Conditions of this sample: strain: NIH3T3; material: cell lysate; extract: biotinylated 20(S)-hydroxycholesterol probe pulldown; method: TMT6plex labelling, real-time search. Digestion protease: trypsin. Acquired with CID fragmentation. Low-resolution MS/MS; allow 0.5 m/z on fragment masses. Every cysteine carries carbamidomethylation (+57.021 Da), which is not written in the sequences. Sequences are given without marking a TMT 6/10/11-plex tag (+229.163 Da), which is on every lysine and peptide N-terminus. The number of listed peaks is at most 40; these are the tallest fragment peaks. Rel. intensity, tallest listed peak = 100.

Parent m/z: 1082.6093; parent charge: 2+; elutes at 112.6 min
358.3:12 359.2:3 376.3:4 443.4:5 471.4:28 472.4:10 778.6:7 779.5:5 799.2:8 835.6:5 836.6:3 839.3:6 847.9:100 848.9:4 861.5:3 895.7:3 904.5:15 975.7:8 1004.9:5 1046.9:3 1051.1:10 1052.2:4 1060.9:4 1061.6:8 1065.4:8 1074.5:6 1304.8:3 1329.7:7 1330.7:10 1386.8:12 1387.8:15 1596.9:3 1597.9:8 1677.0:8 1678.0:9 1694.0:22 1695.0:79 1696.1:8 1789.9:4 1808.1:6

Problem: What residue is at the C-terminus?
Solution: K = lysine.

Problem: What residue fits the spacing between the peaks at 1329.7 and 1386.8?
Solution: For a gap of 57.1, the match is glycine (G), with residue mass 57.0.

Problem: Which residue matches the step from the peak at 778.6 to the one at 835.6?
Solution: The match is glycine (G): gap 57.0, residue mass 57.0.

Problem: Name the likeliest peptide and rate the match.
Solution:
  QIPPLGPQENGNSGGIK 0.99

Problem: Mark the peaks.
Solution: 358.3 b1; 359.2 b1 isotope; 376.3 y1; 443.4 a2; 471.4 b2; 778.6 b5; 799.2 y14 2+; 835.6 b6; 836.6 b6 isotope; 847.9 y15 2+; 861.5 y7; 904.5 y16 2+ or a7; 975.7 y8; 1060.9 b8; 1329.7 y11; 1386.8 y12; 1596.9 y14; 1677.0 y15-NH3; 1678.0 y15-NH3 isotope; 1694.0 y15

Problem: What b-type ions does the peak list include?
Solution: b1, b2, b5, b6 and b8.